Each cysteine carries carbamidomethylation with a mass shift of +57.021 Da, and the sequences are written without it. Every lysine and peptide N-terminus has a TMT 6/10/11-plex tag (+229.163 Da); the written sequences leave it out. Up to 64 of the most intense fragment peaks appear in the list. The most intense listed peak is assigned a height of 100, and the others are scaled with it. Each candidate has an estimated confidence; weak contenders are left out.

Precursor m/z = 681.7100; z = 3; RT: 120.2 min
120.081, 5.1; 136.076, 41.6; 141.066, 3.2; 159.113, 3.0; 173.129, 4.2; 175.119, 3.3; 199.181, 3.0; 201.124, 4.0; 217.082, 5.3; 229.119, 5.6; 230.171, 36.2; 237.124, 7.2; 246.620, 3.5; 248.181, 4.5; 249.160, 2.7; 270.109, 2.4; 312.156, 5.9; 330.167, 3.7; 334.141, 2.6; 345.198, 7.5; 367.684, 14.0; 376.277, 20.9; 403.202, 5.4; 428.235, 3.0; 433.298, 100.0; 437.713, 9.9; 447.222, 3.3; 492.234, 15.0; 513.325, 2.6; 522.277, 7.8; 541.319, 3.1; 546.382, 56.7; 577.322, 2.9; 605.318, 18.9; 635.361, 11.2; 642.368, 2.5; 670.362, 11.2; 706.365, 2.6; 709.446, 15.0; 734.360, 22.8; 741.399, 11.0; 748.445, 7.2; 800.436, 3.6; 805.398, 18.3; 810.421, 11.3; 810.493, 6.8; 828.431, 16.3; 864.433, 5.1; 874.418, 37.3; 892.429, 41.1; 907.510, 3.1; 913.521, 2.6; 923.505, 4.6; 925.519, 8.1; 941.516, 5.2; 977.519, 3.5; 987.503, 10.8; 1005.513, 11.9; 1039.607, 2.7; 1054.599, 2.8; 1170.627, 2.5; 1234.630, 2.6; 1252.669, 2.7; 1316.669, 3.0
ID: DM[+15.9949]LEASILDTYLGK, very strong, 99%
Modifications: oxidation on M2 | Calculated monoisotopic mass: 2042.1011 Da | Precursor mass error: +3.4 ppm | Intensity explained: 81% | Bonds covered: 13 of 13 | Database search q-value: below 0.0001 | Observed mass: 2042.108 Da
Assignments: 136.076 = Y immonium | 173.129 = int. SI-CO | 201.124 = int. SI | 217.082 = int. DT | 229.119 = int. LD | 230.171 = intact tag | 312.156 = int. LDT-H2O | 330.167 = int. LDT | 345.198 = b1 | 376.277 = y1 | 428.235 = b2-CH4SO | 433.298 = y2 | 492.234 = b2 | 541.319 = b3-CH4SO | 546.382 = y3 | 577.322 = a3 | 605.318 = b3 | 670.362 = b4-CH4SO | 706.365 = a4 | 709.446 = y4 | 734.360 = b4 | 741.399 = b5-CH4SO | 805.398 = b5 | 810.493 = y5 | 828.431 = b6-CH4SO | 864.433 = a6 | 874.418 = b6-H2O | 892.429 = b6 | 907.510 = y6-H2O | 925.519 = y6 | 941.516 = b7-CH4SO | 977.519 = a7 | 987.503 = b7-H2O | 1005.513 = b7 | 1054.599 = b8-CH4SO | 1316.669 = b10-H2O

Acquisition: The sample was sourced from Mus musculus. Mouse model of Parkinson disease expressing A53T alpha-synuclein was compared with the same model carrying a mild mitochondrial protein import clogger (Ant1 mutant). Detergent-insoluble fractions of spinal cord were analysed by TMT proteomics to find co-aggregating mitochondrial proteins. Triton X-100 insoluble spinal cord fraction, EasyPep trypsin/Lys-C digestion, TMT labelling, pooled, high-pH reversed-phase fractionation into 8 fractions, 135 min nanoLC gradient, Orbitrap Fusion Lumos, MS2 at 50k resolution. Digestion of the proteins employed trypsin. Data were collected on Orbitrap Fusion Lumos.